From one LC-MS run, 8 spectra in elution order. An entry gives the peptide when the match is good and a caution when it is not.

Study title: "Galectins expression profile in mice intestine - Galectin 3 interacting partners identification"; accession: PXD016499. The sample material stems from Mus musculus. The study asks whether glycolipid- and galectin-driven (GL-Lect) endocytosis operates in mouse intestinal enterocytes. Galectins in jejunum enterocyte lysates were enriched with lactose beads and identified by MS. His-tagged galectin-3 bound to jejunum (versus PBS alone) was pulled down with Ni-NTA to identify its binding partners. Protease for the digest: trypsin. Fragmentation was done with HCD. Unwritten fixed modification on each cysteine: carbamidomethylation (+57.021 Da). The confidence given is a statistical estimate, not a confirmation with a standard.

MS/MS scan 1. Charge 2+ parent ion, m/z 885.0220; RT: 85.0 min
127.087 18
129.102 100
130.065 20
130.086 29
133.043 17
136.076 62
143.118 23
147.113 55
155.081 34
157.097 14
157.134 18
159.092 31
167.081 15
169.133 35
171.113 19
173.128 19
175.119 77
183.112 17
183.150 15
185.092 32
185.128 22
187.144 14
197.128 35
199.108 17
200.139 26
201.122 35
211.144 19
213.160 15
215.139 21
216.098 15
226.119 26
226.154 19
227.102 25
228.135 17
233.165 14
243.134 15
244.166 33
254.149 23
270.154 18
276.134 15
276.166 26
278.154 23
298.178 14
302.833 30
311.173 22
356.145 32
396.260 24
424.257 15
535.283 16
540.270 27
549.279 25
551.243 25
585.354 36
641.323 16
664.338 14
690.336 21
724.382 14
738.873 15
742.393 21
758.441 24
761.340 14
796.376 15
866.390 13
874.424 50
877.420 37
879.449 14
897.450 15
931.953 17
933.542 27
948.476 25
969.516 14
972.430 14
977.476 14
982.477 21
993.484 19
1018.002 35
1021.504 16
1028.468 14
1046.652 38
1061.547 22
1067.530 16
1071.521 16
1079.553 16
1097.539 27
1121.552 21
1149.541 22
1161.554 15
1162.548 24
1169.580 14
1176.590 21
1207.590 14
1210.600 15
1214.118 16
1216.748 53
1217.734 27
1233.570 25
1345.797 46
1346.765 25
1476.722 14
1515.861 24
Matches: {"GPVGLEGLLTTKW[Oxidation]LLR": "about even, 55%", "other": "about even, 45%"}
Annotated peaks: {"y_1": 175.119, "y_10": 1216.748, "y_11": 1345.797, "y_8": 1046.652, "y_4-H2O": 585.354, "b_2": 155.081, "imm. W": 159.092, "y_7": 933.542, "y_13²⁺": 758.441, "y_13": 1515.861, "a_5": 396.260, "b_3": 254.149, "b_4": 311.173, "a_3": 226.154, "a_2": 127.087, "b_6-H2O": 535.283, "b_5": 424.257}

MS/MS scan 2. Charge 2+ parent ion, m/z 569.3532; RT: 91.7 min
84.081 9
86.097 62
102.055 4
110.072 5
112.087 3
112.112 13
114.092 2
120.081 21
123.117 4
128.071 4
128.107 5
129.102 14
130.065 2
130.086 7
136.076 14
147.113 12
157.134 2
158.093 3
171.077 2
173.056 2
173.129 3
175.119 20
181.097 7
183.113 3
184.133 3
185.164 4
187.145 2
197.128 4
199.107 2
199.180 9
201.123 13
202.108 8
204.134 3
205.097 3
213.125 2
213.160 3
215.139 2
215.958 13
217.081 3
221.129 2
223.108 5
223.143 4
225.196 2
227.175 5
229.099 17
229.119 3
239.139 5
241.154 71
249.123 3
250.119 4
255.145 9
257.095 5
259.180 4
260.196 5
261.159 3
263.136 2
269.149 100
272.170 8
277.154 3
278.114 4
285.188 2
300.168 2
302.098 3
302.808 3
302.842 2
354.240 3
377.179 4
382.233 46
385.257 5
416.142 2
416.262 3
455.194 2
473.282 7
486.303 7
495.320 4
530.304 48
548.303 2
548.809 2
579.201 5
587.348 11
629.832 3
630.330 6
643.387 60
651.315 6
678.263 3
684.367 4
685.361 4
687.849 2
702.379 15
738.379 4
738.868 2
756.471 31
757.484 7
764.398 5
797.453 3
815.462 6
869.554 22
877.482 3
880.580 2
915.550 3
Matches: {"[Delta:H(2)C(2)]-ELLIIGGVAAR": "highly likely, 90%"}
Bond coverage: 7 of 10
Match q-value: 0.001
Annotated peaks: {"b_2": 269.149, "a_2": 241.154, "imm. L/I": 86.097, "y_7": 643.387, "y_6": 530.304, "b_3": 382.233, "y_8": 756.471, "y_9": 869.554, "y_1": 175.119, "LL-CO internal": 199.180, "y_5": 473.282, "LL internal": 227.175, "b_4": 495.320, "imm. E": 102.055, "a_1": 128.071, "a_3": 354.240, "imm. R-NH3": 112.087, "y_1-NH3": 158.093, "y_4": 416.262, "y_3-NH3": 300.168}

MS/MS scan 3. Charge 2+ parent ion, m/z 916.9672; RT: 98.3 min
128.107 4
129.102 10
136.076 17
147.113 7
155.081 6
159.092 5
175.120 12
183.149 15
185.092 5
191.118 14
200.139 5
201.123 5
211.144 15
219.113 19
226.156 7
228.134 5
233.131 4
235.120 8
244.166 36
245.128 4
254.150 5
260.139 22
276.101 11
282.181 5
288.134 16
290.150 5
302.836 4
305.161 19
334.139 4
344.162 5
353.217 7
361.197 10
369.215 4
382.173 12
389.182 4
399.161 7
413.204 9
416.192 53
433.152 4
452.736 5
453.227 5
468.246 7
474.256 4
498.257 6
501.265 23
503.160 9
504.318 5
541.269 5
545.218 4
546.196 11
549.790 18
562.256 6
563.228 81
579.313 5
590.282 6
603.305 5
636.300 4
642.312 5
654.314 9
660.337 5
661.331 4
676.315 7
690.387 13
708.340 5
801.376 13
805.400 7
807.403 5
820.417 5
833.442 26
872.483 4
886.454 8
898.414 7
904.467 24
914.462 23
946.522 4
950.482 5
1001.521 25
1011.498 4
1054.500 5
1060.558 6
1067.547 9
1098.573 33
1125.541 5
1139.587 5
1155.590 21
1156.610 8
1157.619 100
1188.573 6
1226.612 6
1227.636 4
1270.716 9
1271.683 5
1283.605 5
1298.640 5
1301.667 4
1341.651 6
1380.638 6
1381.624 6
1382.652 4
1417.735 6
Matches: {"[Delta:H(2)C(2)]-NFQM[Oxidation]IPGVVDGEFLPK": "highly likely, 85%", "other": "less likely, 15%"}
Bond coverage: 11 of 15
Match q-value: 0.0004
Annotated peaks: {"y_11": 1157.619, "b_4": 563.228, "b_3": 416.192, "y_2": 244.166, "y_8": 904.467, "a_2": 260.139, "b_2": 288.134, "IP internal": 211.144, "IP-CO internal": 183.149, "y_6": 690.387, "b_4-NH3": 546.196, "QM[Oxidation] internal": 276.101, "y_1-H2O": 129.102, "y_12": 1270.716, "PGVV internal": 353.217, "y_1": 147.113, "b_3-NH3": 399.161, "b_5": 676.315, "PGVVD internal": 468.246, "y_7": 805.400, "y_2-H2O": 226.156, "y_10": 1060.558, "y_13": 1417.735, "PG internal": 155.081, "y_8²⁺": 452.736, "b_10-H2O": 1125.541, "y_11²⁺": 579.313, "y_4": 504.318, "PGV internal": 254.150, "b_4-H2O": 545.218, "GEF internal": 334.139, "QM[Oxidation]I internal": 389.182, "b_9-NH3": 1011.498}

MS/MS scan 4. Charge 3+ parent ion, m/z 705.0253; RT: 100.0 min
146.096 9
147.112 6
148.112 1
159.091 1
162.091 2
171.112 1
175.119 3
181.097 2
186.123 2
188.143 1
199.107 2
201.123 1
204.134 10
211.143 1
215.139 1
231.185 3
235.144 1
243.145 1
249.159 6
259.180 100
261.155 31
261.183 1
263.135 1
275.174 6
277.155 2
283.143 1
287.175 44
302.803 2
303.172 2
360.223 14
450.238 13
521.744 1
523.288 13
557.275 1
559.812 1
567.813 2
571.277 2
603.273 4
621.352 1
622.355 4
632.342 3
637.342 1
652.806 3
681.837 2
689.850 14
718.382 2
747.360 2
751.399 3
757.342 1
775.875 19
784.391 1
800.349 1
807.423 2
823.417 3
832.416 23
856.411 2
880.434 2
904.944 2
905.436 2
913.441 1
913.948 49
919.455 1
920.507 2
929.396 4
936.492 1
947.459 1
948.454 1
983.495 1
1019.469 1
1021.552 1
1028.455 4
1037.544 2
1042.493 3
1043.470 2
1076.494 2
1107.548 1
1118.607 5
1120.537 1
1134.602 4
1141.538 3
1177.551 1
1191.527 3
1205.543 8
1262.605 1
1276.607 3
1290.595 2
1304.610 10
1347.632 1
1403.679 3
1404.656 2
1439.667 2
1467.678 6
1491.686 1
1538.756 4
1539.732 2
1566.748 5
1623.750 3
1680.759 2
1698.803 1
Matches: {"[Delta:H(2)C(2)]-FLYLGDDRNIEEVYVGGK": "more likely than not, 70%", "other": "less likely, 30%"}
Annotated peaks: {"a_2": 259.180, "y_16²⁺": 913.948, "b_2": 287.175, "y_3": 261.155, "y_15²⁺": 832.416, "y_14²⁺": 775.875, "y_12²⁺": 689.850, "y_4": 360.223, "b_3": 450.238, "y_5": 523.288, "y_2": 204.134, "a_1": 146.096, "y_1": 147.112, "LY-CO internal": 249.159, "y_6": 622.355, "y_7": 751.399, "y_11²⁺": 632.342, "y_15-H2O²⁺": 823.417, "y_16-NH3²⁺": 905.436, "y_8": 880.434, "y_13²⁺": 747.360, "y_2-H2O": 186.123, "b_11²⁺": 681.837, "LY internal": 277.155, "y_16-H2O²⁺": 904.944, "y_3-H2O": 243.145, "b_9": 1120.537, "LG internal": 171.112}

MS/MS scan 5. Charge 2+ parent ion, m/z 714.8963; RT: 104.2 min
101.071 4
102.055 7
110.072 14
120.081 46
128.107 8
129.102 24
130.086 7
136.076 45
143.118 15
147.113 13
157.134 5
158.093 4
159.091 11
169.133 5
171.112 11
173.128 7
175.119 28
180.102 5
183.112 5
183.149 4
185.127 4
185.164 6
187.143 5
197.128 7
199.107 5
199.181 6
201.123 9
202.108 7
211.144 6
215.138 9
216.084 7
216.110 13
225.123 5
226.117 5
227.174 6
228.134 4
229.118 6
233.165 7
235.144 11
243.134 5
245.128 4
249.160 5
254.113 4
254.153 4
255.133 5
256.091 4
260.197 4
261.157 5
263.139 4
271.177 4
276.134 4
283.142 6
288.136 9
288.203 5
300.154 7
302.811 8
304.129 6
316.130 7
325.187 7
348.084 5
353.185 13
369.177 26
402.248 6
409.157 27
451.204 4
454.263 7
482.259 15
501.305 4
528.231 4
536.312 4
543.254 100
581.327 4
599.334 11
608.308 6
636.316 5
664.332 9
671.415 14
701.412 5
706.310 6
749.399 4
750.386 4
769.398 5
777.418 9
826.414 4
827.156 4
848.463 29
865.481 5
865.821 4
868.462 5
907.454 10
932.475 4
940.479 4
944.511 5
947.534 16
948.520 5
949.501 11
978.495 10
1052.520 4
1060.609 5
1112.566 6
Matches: {"[Delta:H(2)C(2)]-LDNLVAIFDINR": "highly likely, 85%", "other": "less likely, 15%"}
Bond coverage: 8 of 11
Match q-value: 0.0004
Annotated peaks: {"imm. F": 120.081, "y_7": 848.463, "y_1": 175.119, "b_3": 369.177, "y_8": 947.534, "b_4": 482.259, "y_6": 777.418, "y_5": 664.332, "a_4": 454.263, "y_3": 402.248, "y_9": 1060.609, "b_2": 255.133, "b_5": 581.327, "y_1-NH3": 158.093}

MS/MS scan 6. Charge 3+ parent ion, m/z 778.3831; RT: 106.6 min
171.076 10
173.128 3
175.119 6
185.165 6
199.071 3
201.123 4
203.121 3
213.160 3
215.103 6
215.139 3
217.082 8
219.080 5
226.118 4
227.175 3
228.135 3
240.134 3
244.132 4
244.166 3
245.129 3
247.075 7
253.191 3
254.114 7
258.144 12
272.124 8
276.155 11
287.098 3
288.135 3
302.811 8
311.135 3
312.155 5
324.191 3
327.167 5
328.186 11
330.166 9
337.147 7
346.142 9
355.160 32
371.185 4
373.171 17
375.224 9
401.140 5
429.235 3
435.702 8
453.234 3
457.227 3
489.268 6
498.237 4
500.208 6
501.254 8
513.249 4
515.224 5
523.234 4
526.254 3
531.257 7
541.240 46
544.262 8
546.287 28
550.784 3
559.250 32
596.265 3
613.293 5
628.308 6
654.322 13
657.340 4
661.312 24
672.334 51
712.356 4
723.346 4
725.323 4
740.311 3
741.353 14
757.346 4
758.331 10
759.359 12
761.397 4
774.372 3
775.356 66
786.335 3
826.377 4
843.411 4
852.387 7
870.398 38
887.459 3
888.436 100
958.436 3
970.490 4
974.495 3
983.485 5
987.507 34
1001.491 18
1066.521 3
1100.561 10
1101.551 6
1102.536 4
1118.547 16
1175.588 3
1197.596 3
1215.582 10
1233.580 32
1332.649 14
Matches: {"[Delta:H(2)C(2)]-SGTTWLSEIVDMVLNDGNVEK": "highly likely, 85%", "other": "less likely, 15%"}
Bond coverage: 17 of 20
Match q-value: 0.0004
Annotated peaks: {"y_8": 888.436, "y_7": 775.356, "b_6": 672.334, "b_5-H2O": 541.240, "b_8-H2O": 870.398, "y_9": 987.507, "y_11": 1233.580, "b_4-H2O": 355.160, "b_5": 559.250, "y_5": 546.287, "y_6": 661.312, "b_9": 1001.491, "b_4": 373.171, "y_10": 1118.547, "b_7-H2O": 741.353, "y_12": 1332.649, "b_6-H2O": 654.322, "y_2-H2O": 258.144, "b_7": 759.359, "y_2": 276.155, "IVD internal": 328.186, "b_10": 1100.561, "y_7-NH3": 758.331, "b_2": 171.076, "b_11": 1215.582, "VDM internal": 346.142, "LSE internal": 330.166, "y_3": 375.224, "b_3": 272.124, "SE internal": 217.082, "a_5": 531.257, "b_3-H2O": 254.114, "DM internal": 247.075, "y_4": 489.268, "IV-CO internal": 185.165, "VD internal": 215.103, "DM-CO internal": 219.080, "b_9-H2O": 983.485, "LSE-H2O internal": 312.155, "NDGN internal": 401.140, "y_7-H2O": 757.346, "y_9-NH3": 970.490, "LS internal": 201.123, "a_3": 244.132, "NDG internal": 287.098, "IV internal": 213.160, "TW internal": 288.135, "EIVD internal": 457.227, "SE-H2O internal": 199.071, "LN internal": 228.135, "LS-CO internal": 173.128, "SEIV internal": 429.235}

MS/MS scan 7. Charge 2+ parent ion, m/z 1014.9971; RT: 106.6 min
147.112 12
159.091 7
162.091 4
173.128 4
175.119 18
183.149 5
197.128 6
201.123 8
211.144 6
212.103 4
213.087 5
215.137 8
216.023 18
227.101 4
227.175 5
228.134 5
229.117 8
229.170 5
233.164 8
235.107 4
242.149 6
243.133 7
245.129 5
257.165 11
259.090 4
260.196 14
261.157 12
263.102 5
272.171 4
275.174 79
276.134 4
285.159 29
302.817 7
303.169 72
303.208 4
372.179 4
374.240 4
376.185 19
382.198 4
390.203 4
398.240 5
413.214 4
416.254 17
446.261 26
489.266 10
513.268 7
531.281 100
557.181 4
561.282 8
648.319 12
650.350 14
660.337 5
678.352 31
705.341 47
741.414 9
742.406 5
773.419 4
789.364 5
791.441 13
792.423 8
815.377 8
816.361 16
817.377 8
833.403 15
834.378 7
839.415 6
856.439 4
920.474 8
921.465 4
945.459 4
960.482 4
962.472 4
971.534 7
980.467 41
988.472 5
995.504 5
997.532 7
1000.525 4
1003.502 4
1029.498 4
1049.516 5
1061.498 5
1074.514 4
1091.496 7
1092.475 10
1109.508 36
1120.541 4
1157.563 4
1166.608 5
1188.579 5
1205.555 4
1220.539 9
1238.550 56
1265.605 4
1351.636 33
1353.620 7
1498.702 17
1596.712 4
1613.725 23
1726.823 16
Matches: {"[Acetyl]-LFLDFLEEFQGSDGEIK": "more likely than not, 70%", "other": "less likely, 30%"}
Annotated peaks: {"b_4": 531.281, "a_2": 275.174, "b_2": 303.169, "y_11": 1238.550, "y_7": 705.341, "y_9": 980.467, "y_10": 1109.508, "y_12": 1351.636, "b_5": 678.352, "b_2-H2O": 285.159, "y_4": 446.261, "y_14": 1613.725, "FLD internal": 376.185, "y_13": 1498.702, "b_3": 416.254, "y_15": 1726.823, "y_8": 833.403, "y_2": 260.196, "a_5": 650.350, "FL internal": 261.157, "y_6": 648.319, "y_1": 147.112, "y_10-NH3": 1092.475, "y_11-H2O": 1220.539, "b_7": 920.474, "y_5": 561.282, "FL-CO internal": 233.164, "LE-CO internal": 215.137, "LD-CO internal": 201.123, "LD internal": 229.117, "LE internal": 243.133, "y_10-H2O": 1091.496, "b_4-H2O": 513.268, "DF internal": 263.102, "b_8": 1049.516, "b_5-H2O": 660.337, "b_3-H2O": 398.240, "LEE internal": 372.179, "FLE internal": 390.203, "DF-CO internal": 235.107, "y_14-NH3": 1596.712, "b_6-H2O": 773.419, "FQ internal": 276.134, "EE internal": 259.090}

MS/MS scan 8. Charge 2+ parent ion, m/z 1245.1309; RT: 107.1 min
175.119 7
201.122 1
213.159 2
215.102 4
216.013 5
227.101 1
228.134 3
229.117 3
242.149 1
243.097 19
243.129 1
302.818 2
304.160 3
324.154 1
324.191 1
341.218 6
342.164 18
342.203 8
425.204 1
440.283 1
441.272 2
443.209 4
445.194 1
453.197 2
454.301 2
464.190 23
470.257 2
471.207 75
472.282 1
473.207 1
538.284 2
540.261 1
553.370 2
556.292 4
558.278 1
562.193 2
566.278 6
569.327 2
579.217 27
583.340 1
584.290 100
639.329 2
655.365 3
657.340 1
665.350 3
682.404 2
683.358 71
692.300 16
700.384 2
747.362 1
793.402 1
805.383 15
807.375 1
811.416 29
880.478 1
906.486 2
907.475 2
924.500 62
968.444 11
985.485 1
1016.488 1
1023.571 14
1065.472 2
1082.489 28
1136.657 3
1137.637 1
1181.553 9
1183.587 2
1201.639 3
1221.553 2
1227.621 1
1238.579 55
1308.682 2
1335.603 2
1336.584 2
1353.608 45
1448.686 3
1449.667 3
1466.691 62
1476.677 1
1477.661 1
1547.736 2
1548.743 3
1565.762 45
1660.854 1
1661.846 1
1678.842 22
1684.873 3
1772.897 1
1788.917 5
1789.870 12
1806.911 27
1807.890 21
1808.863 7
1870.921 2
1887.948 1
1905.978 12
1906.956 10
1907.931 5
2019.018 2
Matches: {"[Delta:H(2)C(2)]-SEVELVQLVIDGVNYLIDCER": "highly likely, 85%", "other": "less likely, 15%"}
Bond coverage: 19 of 20
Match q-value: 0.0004
Annotated peaks: {"b_5": 584.290, "b_4": 471.207, "b_6": 683.358, "b_8": 924.500, "y_12": 1466.691, "y_10": 1238.579, "y_13": 1565.762, "y_11": 1353.608, "b_7": 811.416, "y_8": 1082.489, "y_4": 579.217, "y_15": 1806.911, "y_3": 464.190, "y_14": 1678.842, "b_2": 243.097, "b_3": 342.164, "y_5": 692.300, "y_6": 805.383, "b_9": 1023.571, "y_15-NH3": 1789.870, "y_16": 1905.978, "y_7": 968.444, "y_9": 1181.553, "VEL internal": 342.203, "y_1": 175.119, "LVQ internal": 341.218, "b_5-H2O": 566.278, "a_5": 556.292, "a_4": 443.209, "a_2": 215.102, "EV internal": 229.117, "y_12-H2O": 1448.686, "b_6-H2O": 665.350, "y_2": 304.160, "y_12-NH3": 1449.667, "y_13-NH3": 1548.743, "b_15": 1684.873, "b_10": 1136.657, "a_6": 655.365, "VQ internal": 228.134, "LVQL internal": 454.301, "b_4-H2O": 453.197, "b_8-NH3": 907.475, "ELVQ internal": 470.257, "y_8-NH3": 1065.472, "y_10-NH3": 1221.553, "y_11-NH3": 1336.584, "y_13-H2O": 1547.736, "y_11-H2O": 1335.603, "b_8-H2O": 906.486, "VELV internal": 441.272, "y_4-NH3": 562.193, "LV internal": 213.159, "b_7-H2O": 793.402, "QL internal": 242.149, "VEL-H2O internal": 324.191, "y_16-H2O": 1887.948, "VQLV internal": 440.283, "EV-CO internal": 201.122, "b_3-H2O": 324.154}